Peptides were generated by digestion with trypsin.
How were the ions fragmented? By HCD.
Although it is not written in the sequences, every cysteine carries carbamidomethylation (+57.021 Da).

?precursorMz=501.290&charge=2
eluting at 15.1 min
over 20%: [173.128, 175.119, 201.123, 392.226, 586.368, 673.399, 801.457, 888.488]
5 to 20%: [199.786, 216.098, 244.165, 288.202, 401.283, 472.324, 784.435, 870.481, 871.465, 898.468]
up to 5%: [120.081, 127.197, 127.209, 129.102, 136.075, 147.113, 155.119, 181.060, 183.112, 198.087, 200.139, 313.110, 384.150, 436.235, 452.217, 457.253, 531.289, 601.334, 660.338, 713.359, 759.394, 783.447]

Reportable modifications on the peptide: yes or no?
No, none.

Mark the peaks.
175.119: y1
288.202: y2
401.283: y3
472.324: y4
586.368: y5
673.399: y6
801.457: y7
888.488: y8
201.123: b2
783.447: y7-H2O
784.435: y7-NH3
392.226: y7-H2O++
870.481: y8-H2O
871.465: y8-NH3
436.235: y8-NH3++
183.112: b2-H2O
173.128: a2
198.087: int SQ-H2O
216.098: int SQ

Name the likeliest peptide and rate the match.
ISQSNAILR
Match confidence: almost certain

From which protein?
glutathione transferase (GSTM3, A0A2B4SHD3), residues 70 to 78.